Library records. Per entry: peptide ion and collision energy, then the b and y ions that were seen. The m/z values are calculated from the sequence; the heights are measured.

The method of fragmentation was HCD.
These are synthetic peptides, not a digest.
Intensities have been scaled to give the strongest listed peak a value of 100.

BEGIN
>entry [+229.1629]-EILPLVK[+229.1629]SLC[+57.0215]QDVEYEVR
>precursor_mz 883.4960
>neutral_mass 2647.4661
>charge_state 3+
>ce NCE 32
|| mz || Abundance || label ||
|| 175.119 || 43 || y1 ||
|| 274.187 || 100 || y2 ||
|| 359.213 || 52 || b1 ||
|| 472.297 || 65 || b2 ||
|| 566.293 || 35 || y4 ||
|| 585.381 || 79 || b3 ||
|| 626.426 || 58 || b7^2 ||
|| 669.942 || 34 || b8^2 ||
|| 726.484 || 42 || b9^2 ||
|| 794.404 || 62 || y6 ||
|| 806.499 || 18 || b10^2 ||
|| 870.528 || 19 || b11^2 ||
|| 894.586 || 8 || b6 ||
|| 909.431 || 9 || y7 ||
|| 928.042 || 92 || b12^2 ||
|| 977.576 || 18 || b13^2 ||
|| 1032.553 || 62 || y15^2 ||
|| 1042.097 || 43 || b14^2 ||
|| 1089.095 || 23 || y16^2 ||
|| 1145.638 || 21 || y17^2 ||
|| 1188.150 || 51 || b16^2 ||
|| 1237.684 || 19 || b17^2 ||
|| 1397.637 || 10 || y11 ||
END

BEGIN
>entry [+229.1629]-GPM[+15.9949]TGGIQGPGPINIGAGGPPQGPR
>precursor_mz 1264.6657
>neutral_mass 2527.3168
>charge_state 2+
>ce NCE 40
|| mz || Abundance || label ||
|| 175.119 || 20 || y1 ||
|| 272.172 || 25 || y2 ||
|| 287.192 || 70 || b1 ||
|| 329.193 || 26 || y3 ||
|| 384.244 || 16 || b2 ||
|| 531.280 || 10 || b3 ||
|| 554.305 || 16 || y5 ||
|| 632.328 || 16 || b4 ||
|| 651.357 || 64 || y6 ||
|| 689.349 || 7 || b5 ||
|| 708.379 || 29 || y7 ||
|| 746.370 || 22 || b6 ||
|| 765.400 || 36 || y8 ||
|| 836.437 || 25 || y9 ||
|| 859.455 || 12 || b7 ||
|| 893.459 || 100 || y10 ||
|| 987.513 || 16 || b8 ||
|| 1006.543 || 37 || y11 ||
|| 1044.535 || 9 || b9 ||
|| 1120.586 || 54 || y12 ||
|| 1121.573 || 10 || y24^2 ||
|| 1198.609 || 7 || b11 ||
|| 1233.670 || 10 || y13 ||
|| 1330.723 || 35 || y14 ||
|| 1387.744 || 27 || y15 ||
|| 1484.797 || 79 || y16 ||
|| 1541.818 || 98 || y17 ||
|| 1669.877 || 31 || y18 ||
|| 1782.961 || 10 || y19 ||
|| 1839.982 || 10 || y20 ||
|| 1897.004 || 47 || y21 ||
|| 1998.052 || 13 || y22 ||
END

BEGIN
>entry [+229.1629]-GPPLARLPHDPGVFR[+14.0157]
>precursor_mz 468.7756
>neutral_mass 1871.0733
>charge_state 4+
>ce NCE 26
|| mz || Abundance || label ||
|| 189.135 || 2 || y1 ||
|| 287.192 || 30 || b1 ||
|| 295.176 || 54 || y5^2 ||
|| 336.203 || 5 || y2 ||
|| 352.690 || 7 || y6^2 ||
|| 384.244 || 23 || b2 ||
|| 390.243 || 22 || b9^3 ||
|| 411.263 || 4 || b6^2 ||
|| 428.586 || 100 || b10^3 ||
|| 435.271 || 4 || y3 ||
|| 460.936 || 3 || b11^3 ||
|| 467.805 || 23 || b7^2 ||
|| 479.944 || 3 || b12^3 ||
|| 492.293 || 16 || y4 ||
|| 516.332 || 17 || b8^2 ||
|| 529.304 || 3 || y14^3 ||
|| 584.861 || 17 || b9^2 ||
|| 589.346 || 69 || y5 ||
|| 594.381 || 9 || b4 ||
|| 604.338 || 2 || y10^2 ||
|| 639.857 || 2 || y11^2 ||
|| 642.375 || 50 || b10^2 ||
|| 696.399 || 5 || y12^2 ||
|| 704.373 || 15 || y6 ||
|| 744.925 || 3 || y13^2 ||
END

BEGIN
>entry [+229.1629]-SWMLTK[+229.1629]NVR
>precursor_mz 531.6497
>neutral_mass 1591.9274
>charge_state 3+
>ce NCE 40
|| mz || Abundance || label ||
|| 175.119 || 100 || y1 ||
|| 274.187 || 9 || y2 ||
|| 317.202 || 30 || b1 ||
|| 373.248 || 3 || y4^2 ||
|| 388.230 || 7 || y3 ||
|| 423.772 || 9 || y5^2 ||
|| 480.314 || 11 || y6^2 ||
|| 503.282 || 32 || b2 ||
|| 545.834 || 16 || y7^2 ||
|| 603.359 || 38 || b6^2 ||
|| 634.322 || 52 || b3 ||
|| 638.873 || 32 || y8^2 ||
|| 660.381 || 63 || b7^2 ||
|| 709.915 || 33 || b8^2 ||
|| 747.406 || 17 || b4 ||
|| 846.536 || 7 || y5 ||
|| 848.454 || 6 || b5 ||
|| 959.620 || 8 || y6 ||
|| 1090.660 || 5 || y7 ||
END

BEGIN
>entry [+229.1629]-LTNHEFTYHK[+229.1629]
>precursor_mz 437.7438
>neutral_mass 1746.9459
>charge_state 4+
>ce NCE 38
|| mz || Abundance || label ||
|| 257.171 || 46 || y2^2 ||
|| 338.703 || 9 || y3^2 ||
|| 343.254 || 20 || b1 ||
|| 348.206 || 26 || b4^2 ||
|| 376.276 || 100 || y1 ||
|| 389.226 || 5 || y4^2 ||
|| 397.543 || 1 || y7^3 ||
|| 412.727 || 33 || b5^2 ||
|| 444.302 || 18 || b2 ||
|| 462.761 || 4 || y5^2 ||
|| 486.261 || 5 || b6^2 ||
|| 513.335 || 39 || y2 ||
|| 527.282 || 3 || y6^2 ||
|| 536.785 || 1 || b7^2 ||
|| 558.345 || 47 || b3 ||
|| 595.811 || 1 || y7^2 ||
|| 676.398 || 7 || y3 ||
|| 695.404 || 5 || b4 ||
|| 777.446 || 3 || y4 ||
|| 824.446 || 1 || b5 ||
END

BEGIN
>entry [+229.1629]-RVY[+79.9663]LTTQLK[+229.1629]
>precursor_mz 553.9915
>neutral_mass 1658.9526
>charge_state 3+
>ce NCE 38
|| mz || Abundance || label ||
|| 193.639 || 11 || b1^2 ||
|| 243.174 || 4 || b2^2 ||
|| 245.184 || 3 || y2^2 ||
|| 359.737 || 2 || y4^2 ||
|| 364.688 || 37 || b3^2 ||
|| 376.276 || 100 || y1 ||
|| 386.271 || 8 || b1 ||
|| 421.230 || 22 || b4^2 ||
|| 471.754 || 21 || b5^2 ||
|| 485.340 || 2 || b2 ||
|| 489.360 || 83 || y2 ||
|| 522.278 || 10 || b6^2 ||
|| 586.307 || 14 || b7^2 ||
|| 617.418 || 34 || y3 ||
|| 642.849 || 4 || b8^2 ||
|| 718.466 || 21 || y4 ||
|| 728.369 || 4 || b3 ||
|| 819.514 || 10 || y5 ||
|| 841.453 || 6 || b4 ||
|| 942.501 || 5 || b5 ||
|| 1043.549 || 3 || b6 ||
|| 1171.607 || 4 || b7 ||
END

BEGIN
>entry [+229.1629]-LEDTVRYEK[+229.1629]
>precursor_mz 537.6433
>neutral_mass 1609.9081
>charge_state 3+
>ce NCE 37
|| mz || Abundance || label ||
|| 334.694 || 2 || y3^2 ||
|| 343.254 || 10 || b1 ||
|| 376.276 || 26 || y1 ||
|| 412.745 || 4 || y4^2 ||
|| 462.279 || 5 || y5^2 ||
|| 505.318 || 25 || y2 ||
|| 512.803 || 100 || y6^2 ||
|| 553.806 || 2 || b7^2 ||
|| 570.317 || 14 || y7^2 ||
|| 587.324 || 76 || b3 ||
|| 618.327 || 8 || b8^2 ||
|| 634.838 || 15 || y8^2 ||
|| 668.382 || 39 || y3 ||
|| 688.371 || 35 || b4 ||
|| 787.440 || 9 || b5 ||
END

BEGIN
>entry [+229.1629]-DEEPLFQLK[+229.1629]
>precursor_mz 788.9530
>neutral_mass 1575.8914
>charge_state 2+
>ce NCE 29
|| mz || Abundance || label ||
|| 345.197 || 30 || b1 ||
|| 376.276 || 45 || y1 ||
|| 474.240 || 34 || b2 ||
|| 487.815 || 4 || y6^2 ||
|| 489.360 || 27 || y2 ||
|| 603.282 || 100 || b3 ||
|| 617.418 || 25 || y3 ||
|| 700.335 || 5 || b4 ||
|| 764.487 || 22 || y4 ||
|| 813.419 || 27 || b5 ||
|| 877.571 || 4 || y5 ||
|| 960.488 || 19 || b6 ||
|| 974.624 || 90 || y6 ||
|| 1088.546 || 21 || b7 ||
|| 1103.666 || 21 || y7 ||
|| 1201.630 || 21 || b8 ||
|| 1232.709 || 20 || y8 ||
END

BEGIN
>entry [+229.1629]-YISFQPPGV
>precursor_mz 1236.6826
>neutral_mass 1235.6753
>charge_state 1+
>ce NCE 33
|| mz || Abundance || label ||
|| 272.160 || 22 || y3 ||
|| 369.213 || 65 || y4 ||
|| 393.234 || 35 || b1 ||
|| 506.318 || 31 || b2 ||
|| 593.350 || 41 || b3 ||
|| 740.418 || 41 || b4 ||
|| 868.477 || 100 || b5 ||
|| 965.529 || 3 || b6 ||
|| 1119.604 || 1 || b8 ||
END